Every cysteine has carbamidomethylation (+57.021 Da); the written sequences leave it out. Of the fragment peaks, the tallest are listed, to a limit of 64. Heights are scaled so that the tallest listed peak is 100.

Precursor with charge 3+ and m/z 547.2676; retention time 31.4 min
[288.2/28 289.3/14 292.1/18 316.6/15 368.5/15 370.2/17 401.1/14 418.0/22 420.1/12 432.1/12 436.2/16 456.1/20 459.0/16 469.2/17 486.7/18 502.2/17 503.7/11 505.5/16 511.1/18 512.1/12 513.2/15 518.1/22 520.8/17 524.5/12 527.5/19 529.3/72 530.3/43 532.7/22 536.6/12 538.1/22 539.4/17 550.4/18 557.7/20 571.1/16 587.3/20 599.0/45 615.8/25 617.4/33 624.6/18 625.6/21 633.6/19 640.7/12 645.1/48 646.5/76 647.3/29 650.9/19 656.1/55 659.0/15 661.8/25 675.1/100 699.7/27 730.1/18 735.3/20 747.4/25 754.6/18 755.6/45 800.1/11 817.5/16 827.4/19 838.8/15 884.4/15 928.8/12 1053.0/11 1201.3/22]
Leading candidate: MCDVAKEAFEAGLAK
Posterior probability: 0.98
Modifications: only the fixed ones
Calculated mass: 1638.7746 Da
Error: +3.9 ppm
Explained intensity: 22%
Bonds covered: 5 of 14
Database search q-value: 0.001
Protein: Methionine aminopeptidase (map, A0A2T5IC76)
Residues: 121-135
Protein's organism: Trichococcus patagoniensis
Order not shown by the fragments: M1-C2, V4-E7, F9-A14
What each peak is: 292.1: b2 | 368.5: y7²⁺ | 370.2: y4-H2O | 418.0: b7²⁺ | 617.4: y12²⁺ | 646.5: b12-H2O²⁺ | 675.1: y13²⁺ | 735.3: y7 | 747.4: b14²⁺

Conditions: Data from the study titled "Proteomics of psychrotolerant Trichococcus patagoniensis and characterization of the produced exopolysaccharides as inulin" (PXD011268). The sample was prepared from Trichococcus patagoniensis. Conditions of this sample: strain: DSM 18806T; material: cells; treatment: growth at 30 °C; extract: French press lysate, in-gel tryptic digest; fraction: gel slice c. Proteins were subjected to digestion with trypsin. For these measurements the instrument was LTQ Orbitrap and fragmentation was done by CID. Fragments were measured at unit resolution, so match them within 0.5 m/z.